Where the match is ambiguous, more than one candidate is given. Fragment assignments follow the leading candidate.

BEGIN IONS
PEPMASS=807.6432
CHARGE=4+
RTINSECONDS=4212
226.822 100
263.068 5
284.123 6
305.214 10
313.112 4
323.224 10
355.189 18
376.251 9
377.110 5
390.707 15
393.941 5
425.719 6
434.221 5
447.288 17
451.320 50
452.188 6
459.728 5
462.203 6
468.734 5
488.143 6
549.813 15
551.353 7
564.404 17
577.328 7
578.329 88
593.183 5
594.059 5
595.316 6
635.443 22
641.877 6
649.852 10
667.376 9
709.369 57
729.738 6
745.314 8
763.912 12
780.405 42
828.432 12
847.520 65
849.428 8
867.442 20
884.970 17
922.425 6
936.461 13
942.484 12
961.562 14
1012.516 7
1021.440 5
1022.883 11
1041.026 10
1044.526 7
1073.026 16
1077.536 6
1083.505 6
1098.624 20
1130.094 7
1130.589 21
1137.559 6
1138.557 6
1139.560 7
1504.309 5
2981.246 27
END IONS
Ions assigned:
m/z 451.32: y1
m/z 564.40: y2
m/z 635.44: y3
m/z 847.52: y5
m/z 961.56: y6
m/z 1098.62: y7
m/z 549.81: y7^2+
m/z 649.85: y9^2+
m/z 763.91: y11^2+
m/z 828.43: y12^2+
m/z 884.97: y13^2+
m/z 942.48: y14^2+
m/z 1044.53: y16^2+
m/z 1073.03: y17^2+
m/z 376.25: b1
m/z 447.29: b2
m/z 578.33: b3
m/z 709.37: b4
m/z 780.41: b5
m/z 867.44: b6
m/z 1083.51: b8
m/z 1012.52: y16-CH4SO^2+
m/z 1041.03: y17-CH4SO^2+
m/z 849.43: b6-H2O
m/z 936.46: b7-H2O
m/z 263.07: internal M(+15.99)D
m/z 284.12: internal PDA
m/z 377.11: internal GGM(+15.99)D
m/z 452.19: internal AEHN
m/z 305.21: intact tag
Sequence: (+304.21)-AAMMASSEGGM(+15.99)DIEEVAEHNPDAIK(+304.21), almost certain
Molecular formula: C122[13C]14H221N31[15N]4O48S3; Calculated monoisotopic mass: 3226.5441 Da; Bonds covered: 19 of 24; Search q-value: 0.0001; From protein: Succinate--CoA ligase [ADP-forming] subunit beta (sucC, Q6MGW1); Organism: Bdellovibrio bacteriovorus; Observed mass: 3226.544 Da; Order taken from the database: S7-E8, G10-M11, E15-V16, A17-E18, P21-D22

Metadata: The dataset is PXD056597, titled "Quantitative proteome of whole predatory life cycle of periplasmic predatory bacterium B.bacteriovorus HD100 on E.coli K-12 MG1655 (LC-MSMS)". Sample origin: Bdellovibrio bacteriovorus HD100. Recorded for this sample: strain: HD100 and K-12 MG1655; material: cell pellet; genotype: wild type; medium: Ca/HEPES buffer. Peptides were generated by digestion with trypsin. Acquisition instrument: Orbitrap Fusion Lumos.